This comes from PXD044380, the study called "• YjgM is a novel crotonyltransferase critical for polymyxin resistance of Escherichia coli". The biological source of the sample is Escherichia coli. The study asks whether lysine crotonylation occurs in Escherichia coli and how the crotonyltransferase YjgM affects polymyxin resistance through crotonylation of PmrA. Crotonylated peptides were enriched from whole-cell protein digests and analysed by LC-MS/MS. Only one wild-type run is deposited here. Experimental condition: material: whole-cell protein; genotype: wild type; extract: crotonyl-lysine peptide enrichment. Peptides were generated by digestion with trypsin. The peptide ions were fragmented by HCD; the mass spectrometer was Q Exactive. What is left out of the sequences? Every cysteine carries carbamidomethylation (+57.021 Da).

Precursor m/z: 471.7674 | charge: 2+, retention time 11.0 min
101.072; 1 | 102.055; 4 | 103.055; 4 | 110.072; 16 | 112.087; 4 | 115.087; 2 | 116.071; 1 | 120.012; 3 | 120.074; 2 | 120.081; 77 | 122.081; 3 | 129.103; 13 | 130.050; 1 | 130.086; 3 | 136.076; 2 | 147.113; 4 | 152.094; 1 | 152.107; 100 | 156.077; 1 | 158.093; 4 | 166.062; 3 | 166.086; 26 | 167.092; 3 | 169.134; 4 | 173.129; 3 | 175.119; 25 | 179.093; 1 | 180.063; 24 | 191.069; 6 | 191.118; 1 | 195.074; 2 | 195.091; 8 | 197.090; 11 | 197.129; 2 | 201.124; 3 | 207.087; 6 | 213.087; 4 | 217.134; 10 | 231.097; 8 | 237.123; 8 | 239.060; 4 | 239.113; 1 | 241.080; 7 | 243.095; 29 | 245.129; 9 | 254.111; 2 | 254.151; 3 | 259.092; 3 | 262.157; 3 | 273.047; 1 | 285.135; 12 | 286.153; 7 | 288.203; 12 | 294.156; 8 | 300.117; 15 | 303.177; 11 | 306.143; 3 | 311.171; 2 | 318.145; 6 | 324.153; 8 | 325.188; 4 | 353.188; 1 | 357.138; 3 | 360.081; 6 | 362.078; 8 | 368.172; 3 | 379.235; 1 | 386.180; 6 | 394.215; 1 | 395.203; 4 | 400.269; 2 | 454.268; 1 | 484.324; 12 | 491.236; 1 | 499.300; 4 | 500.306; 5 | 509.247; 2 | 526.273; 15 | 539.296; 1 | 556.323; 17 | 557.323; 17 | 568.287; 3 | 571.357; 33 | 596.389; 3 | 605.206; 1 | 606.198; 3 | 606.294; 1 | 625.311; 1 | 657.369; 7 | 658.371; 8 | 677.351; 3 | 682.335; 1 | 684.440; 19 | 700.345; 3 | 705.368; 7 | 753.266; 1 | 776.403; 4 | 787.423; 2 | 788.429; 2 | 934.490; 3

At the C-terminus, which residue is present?
The residue is arginine (R).

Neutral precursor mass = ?
It is 941.520 Da, since (m/z − 1.00728) × 2 gives that value.

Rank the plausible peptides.
EELSK[+68.0262]IR [99%]

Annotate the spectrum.
571.357,y4
175.119,y1
684.440,y5
288.203,y2
484.324,y3
231.097,a2
241.080,b2-H2O
102.055,a1
158.093,y1-NH3
112.087,immonium R-NH3
259.092,b2